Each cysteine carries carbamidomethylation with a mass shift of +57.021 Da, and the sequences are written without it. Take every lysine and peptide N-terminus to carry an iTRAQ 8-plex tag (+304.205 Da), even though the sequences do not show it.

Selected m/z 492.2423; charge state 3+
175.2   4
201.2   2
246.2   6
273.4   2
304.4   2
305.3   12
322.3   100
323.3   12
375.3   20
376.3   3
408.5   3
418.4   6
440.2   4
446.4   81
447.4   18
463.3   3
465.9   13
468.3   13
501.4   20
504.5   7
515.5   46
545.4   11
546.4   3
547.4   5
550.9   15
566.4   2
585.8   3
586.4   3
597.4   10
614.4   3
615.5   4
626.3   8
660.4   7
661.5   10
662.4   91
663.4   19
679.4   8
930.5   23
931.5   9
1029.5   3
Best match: YEW[Dioxidation]DVAEAR - 90%
Modified residues: dioxidation on W3; Elemental formula: C58[13C]7H95N16[15N]O22; Precursor error: +0.5 ppm; Matched intensity: 49%
Fragment matches:
175.2   4 y1
201.2   2 ?
246.2   6 y2
273.4   2 y5++
304.4   2 ?
305.3   12 ?
322.3   100 ?
323.3   12 ?
375.3   20 y3
376.3   3 y3 M+1
408.5   3 ?
418.4   6 ?
440.2   4 ?
446.4   81 y4
447.4   18 y4 M+1
463.3   3 ?
465.9   13 b4++
468.3   13 b1
501.4   20 ?
504.5   7 y8++
515.5   46 b5++
545.4   11 y5
546.4   3 y5 M+1
547.4   5 ?
550.9   15 b6++
566.4   2 ?
585.8   3 ?
586.4   3 ?
597.4   10 b2
614.4   3 ?
615.5   4 b7++
626.3   8 ?
660.4   7 y6
661.5   10 ?
662.4   91 ?
663.4   19 ?
679.4   8 ?
930.5   23 b4
931.5   9 b4 M+1
1029.5   3 b5

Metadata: Organism of origin: Rattus rattus. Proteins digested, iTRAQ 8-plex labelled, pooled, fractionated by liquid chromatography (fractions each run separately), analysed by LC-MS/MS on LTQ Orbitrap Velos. Experimental condition: material: INS-1E insulinoma cells; strain: INS-1E. The proteins had been digested by trypsin. Fragmentation was carried out by CID, with LTQ Orbitrap Velos as the instrument. The fragment scans are low resolution (about ±0.5 m/z).